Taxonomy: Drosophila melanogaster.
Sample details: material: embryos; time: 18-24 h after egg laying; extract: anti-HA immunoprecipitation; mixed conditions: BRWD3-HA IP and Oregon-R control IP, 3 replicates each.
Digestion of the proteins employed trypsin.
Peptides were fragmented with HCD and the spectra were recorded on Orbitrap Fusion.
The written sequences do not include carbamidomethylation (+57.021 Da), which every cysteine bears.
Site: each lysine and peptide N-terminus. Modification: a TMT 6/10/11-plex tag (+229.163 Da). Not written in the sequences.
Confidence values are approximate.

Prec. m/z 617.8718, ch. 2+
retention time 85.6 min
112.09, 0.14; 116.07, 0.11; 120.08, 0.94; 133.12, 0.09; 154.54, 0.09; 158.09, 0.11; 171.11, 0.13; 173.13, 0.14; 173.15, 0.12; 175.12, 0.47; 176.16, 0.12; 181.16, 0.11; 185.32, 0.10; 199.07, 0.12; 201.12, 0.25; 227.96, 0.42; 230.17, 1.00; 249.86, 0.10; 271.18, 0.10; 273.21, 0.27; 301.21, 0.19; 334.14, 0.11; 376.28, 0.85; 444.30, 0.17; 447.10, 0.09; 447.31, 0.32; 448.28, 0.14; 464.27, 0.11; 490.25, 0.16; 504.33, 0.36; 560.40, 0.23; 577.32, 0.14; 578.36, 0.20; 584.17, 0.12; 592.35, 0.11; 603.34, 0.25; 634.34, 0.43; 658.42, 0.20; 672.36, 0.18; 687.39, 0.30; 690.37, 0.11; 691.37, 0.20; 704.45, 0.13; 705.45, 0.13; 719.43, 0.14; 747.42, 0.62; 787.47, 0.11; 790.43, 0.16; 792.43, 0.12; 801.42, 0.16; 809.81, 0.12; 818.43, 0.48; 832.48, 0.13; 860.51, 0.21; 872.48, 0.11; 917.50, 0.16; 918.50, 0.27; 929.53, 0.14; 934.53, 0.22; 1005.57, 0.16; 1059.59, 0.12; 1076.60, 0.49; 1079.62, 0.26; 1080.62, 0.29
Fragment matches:
175.12 → y_1 +R
658.42 → y_6
787.47 → y_7 +E
934.53 → y_8 +F
301.21 → b_1 +A
448.28 → b_2 +F
577.32 → b_3 +E
634.34 → b_4 +G
747.42 → b_5 +L
860.51 → b_6 +L
158.09 → y_1-NH3
271.18 → y_2-NH3
929.53 → b_7-H2O
273.21 → a_1
719.43 → a_5
334.14 → int. FEG
112.09 → R-NH3 immonium
120.08 → F immonium
230.17 → whole tag
Top candidate: AFEGLLSLR, probability 0.99
Mods: only the fixed ones; Calculated monoisotopic mass: 1233.7284 Da; Bonds covered: 7 of 8; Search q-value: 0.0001; Protein: Toll-like receptor Tollo (Tollo, Q9V477); Protein's organism: Drosophila melanogaster; Precursor neutral mass: 1233.729 Da; Order taken from the database: S7-L8